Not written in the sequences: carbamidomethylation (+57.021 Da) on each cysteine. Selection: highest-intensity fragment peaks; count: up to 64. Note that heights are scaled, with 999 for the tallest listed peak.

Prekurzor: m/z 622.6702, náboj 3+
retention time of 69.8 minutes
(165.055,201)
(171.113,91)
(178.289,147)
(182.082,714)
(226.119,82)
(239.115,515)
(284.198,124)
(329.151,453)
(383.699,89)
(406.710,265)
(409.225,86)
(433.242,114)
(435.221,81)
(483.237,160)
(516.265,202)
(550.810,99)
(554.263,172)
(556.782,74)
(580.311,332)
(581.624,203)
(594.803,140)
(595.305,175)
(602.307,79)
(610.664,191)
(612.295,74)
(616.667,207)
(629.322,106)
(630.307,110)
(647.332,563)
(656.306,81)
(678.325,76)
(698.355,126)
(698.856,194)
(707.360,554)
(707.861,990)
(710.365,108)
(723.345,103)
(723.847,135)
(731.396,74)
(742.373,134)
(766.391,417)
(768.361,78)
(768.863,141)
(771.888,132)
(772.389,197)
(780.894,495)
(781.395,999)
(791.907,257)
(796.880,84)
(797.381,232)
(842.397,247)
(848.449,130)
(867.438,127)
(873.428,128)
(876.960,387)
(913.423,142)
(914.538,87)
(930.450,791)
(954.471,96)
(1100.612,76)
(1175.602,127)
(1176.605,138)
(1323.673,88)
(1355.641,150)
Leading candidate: LGIVKPW[+3.9949]NSTWFANTK
Confidence: 85%
Modified residues: oxidation to kynurenine on W7
Elemental formula: C88H132N22O23
Monoisotopic mass: 1864.9836 Da
Intensity explained: 21%
Bond coverage: 10 of 15
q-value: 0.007
Organism: Escherichia coli
Neutral mass: 1864.989 Da
Ions assigned: y6 (766.391), y15^2+ (876.960), y5 (580.311), y13^2+ (791.907), parent-H2O^3+ (616.667), y11 (1355.641), y12^2+ (742.373), y14^2+ (848.449), y7 (867.438), b3 (284.198), y4 (433.242), b10^2+ (550.810), y8 (954.471), b2 (171.113), y6^2+ (383.699), y11^2+ (678.325), b10 (1100.612)

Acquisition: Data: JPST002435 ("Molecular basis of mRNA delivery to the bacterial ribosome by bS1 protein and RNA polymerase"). Taxonomy: Escherichia coli. Experimental condition: fraction: peptide SEC fraction 11. The digesting enzyme was trypsin. Fragmentation: HCD; instrument: Orbitrap Fusion Lumos.